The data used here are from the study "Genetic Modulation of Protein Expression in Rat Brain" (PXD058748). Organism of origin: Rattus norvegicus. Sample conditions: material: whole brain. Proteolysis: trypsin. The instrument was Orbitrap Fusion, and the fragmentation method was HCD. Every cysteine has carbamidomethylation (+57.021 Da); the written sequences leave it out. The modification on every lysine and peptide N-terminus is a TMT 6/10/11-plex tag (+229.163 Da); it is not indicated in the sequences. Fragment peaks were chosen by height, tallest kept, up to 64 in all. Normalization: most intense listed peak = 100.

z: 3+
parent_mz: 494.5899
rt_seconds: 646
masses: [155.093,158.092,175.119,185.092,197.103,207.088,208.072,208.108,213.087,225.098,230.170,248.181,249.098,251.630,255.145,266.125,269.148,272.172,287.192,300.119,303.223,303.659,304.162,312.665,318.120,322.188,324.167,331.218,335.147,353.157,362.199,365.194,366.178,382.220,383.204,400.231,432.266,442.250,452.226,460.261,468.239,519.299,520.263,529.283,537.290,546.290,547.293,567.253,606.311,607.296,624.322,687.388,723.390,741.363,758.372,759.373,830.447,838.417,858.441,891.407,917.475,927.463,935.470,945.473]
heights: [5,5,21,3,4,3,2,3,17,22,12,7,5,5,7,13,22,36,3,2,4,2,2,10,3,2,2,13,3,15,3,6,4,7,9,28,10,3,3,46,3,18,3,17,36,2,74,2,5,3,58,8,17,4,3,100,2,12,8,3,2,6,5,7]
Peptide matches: {"TESPDVSHQPR": "99%"}
PTMs: only the fixed ones
Monoisotopic mass: 1480.7473 Da
Matched intensity: 92%
Backbone bonds with an ion: 10 of 10
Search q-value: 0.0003
Protein: Family with sequence similarity 114, member A2 (Fam114a2, A0ABK0LAK6)
Location: 487-497
Species: Rattus norvegicus
Fragment matches: b5 759.373, b3 547.293, y5 624.322, b2 460.261, y4 537.290, y2 272.172, y3 400.231, y4^2 269.148, internal-SH 225.098, y1 175.119, a3 519.299, internal-PD 213.087, y6 723.390, b3-H2O 529.283, internal-SHQ 353.157, internal-HQ 266.125, b1 331.218, cleaved tag 230.170, y7 838.417, y5^2 312.665, a2 432.266, y3-NH3 383.204, b6 858.441, y2-NH3 255.145, b7 945.473, y3-H2O 382.220, b7-H2O 927.463, y5-H2O 606.311, y8 935.470, y1-NH3 158.092, a1 303.223, b5-H2O 741.363, internal-SH-CO 197.103, internal-SP 185.092, internal-VSHQ 452.226, y8^2 468.239, y5-NH3 607.296, y4-NH3 520.263, internal-SHQ-H2O 335.147, internal-SH-H2O 207.088, y6^2 362.199, b2-H2O 442.250, a6 830.447, y5-H2O^2 303.659, internal-VSH 324.167, a7 917.475, internal-SPD 300.119